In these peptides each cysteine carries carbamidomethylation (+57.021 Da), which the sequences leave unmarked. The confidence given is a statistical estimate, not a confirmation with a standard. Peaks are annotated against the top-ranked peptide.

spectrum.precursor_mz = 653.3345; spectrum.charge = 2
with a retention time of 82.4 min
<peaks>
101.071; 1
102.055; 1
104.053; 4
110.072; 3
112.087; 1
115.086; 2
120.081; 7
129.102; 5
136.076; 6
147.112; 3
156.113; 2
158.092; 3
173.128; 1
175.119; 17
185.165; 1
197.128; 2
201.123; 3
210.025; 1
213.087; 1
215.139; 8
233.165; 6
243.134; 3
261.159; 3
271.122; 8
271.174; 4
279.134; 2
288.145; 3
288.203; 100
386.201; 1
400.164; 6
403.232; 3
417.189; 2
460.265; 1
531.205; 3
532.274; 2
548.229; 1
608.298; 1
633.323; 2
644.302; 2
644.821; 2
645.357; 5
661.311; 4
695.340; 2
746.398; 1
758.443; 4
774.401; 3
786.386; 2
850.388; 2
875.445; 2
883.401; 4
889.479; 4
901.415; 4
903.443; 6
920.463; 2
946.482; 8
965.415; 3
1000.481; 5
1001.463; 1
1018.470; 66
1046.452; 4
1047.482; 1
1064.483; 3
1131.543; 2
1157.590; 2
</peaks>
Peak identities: 175.12 -> y1 +R, 288.20 -> y2 +L, 403.23 -> y3 +D, 532.27 -> y4 +E, 645.36 -> y5 +L, 758.44 -> y6 +I, 889.48 -> y7 +M, 288.15 -> b2 +MR, 417.19 -> b3 +E, 548.23 -> b4 +M, 661.31 -> b5 +I, 774.40 -> b6 +L, 903.44 -> b7 +E, 1018.47 -> b8 +D, 1131.54 -> b9 +L, 158.09 -> y1-NH3, 271.17 -> y2-NH3, 386.20 -> y3-NH3, 1157.59 -> y9-NH3, 271.12 -> b2-NH3, 400.16 -> b3-NH3, 531.21 -> b4-NH3, 633.32 -> a5, 875.45 -> a7, 644.82 -> precursor-NH3²⁺, 215.14 -> int(LE-CO), 243.13 -> int(LE), 102.06 -> imm. E, 104.05 -> imm. M, 112.09 -> imm. R-NH3
Ranking:
1. MREMILEDLR	0.99
Chemical formula: C54H96N16O17S2; Calculated monoisotopic mass: 1304.6581 Da; Precursor error: -2.8 ppm; Explained intensity: 74%; Bond coverage: 8 of 9; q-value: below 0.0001; Neutral mass: 1304.654 Da

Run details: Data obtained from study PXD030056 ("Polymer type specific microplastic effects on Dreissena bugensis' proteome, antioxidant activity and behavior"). In terms of species, the sample is from Dreissena rostriformis bugensis. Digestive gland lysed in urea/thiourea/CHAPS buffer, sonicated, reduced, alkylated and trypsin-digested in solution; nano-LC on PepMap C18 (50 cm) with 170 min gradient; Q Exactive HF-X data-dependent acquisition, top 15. Recorded for this sample: material: digestive gland. Digestion enzyme: trypsin. Instrument = Q Exactive HF-X.